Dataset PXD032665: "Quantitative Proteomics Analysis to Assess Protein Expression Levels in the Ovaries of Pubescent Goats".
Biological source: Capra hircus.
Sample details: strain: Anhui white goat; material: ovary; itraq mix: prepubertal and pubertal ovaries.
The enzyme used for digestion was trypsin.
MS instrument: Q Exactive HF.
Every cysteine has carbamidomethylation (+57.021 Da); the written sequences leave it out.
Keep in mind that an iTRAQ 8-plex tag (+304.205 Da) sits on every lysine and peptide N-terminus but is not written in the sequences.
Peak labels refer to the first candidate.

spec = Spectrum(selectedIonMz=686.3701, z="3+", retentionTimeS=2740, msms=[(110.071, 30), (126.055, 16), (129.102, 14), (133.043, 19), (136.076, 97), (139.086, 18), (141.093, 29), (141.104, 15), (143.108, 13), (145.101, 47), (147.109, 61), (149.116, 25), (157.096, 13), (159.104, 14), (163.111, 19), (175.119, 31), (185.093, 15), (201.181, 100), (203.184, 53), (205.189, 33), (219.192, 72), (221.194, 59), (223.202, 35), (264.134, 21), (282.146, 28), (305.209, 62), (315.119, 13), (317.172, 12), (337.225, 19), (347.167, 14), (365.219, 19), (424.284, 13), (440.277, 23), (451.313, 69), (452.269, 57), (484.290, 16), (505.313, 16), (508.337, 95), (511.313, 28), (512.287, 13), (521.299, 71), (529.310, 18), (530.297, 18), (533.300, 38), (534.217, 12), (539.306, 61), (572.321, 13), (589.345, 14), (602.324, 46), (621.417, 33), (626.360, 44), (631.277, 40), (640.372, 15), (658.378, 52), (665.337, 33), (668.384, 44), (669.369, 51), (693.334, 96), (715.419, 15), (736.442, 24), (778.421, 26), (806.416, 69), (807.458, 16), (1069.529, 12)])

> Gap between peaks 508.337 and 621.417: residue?
Taking the difference yields 113.080, in agreement with leucine or isoleucine (L/I), residue mass 113.084.

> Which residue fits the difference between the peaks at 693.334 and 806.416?
A residue mass of 113.084, that of leucine or isoleucine (L/I), matches the observed gap of 113.082.

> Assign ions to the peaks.
- 451.313: y1 +K
- 508.337: y2 +G
- 621.417: y3 +L
- 736.442: y4 +D
- 533.300: b2 +PM
- 693.334: b3 +C
- 806.416: b4 +I
- 1069.529: b7-H2O
- 505.313: a2
- 665.337: a3
- 778.421: a4
- 534.217: int PSYAD
- 133.043: C(cam) immonium
- 136.076: Y immonium
- 305.209: cleaved tag

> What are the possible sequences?
PMCIPPSYADLGK
Conf.: firm, 99%

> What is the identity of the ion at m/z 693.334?
The peak at m/z 693.334 belongs to b3, i.e. the first 3 residues (PMC), charge 1+.

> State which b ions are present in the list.
b2, b3 and b4.

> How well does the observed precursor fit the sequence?
m/z calculated: 686.3722. Resulting error: -3.0 ppm.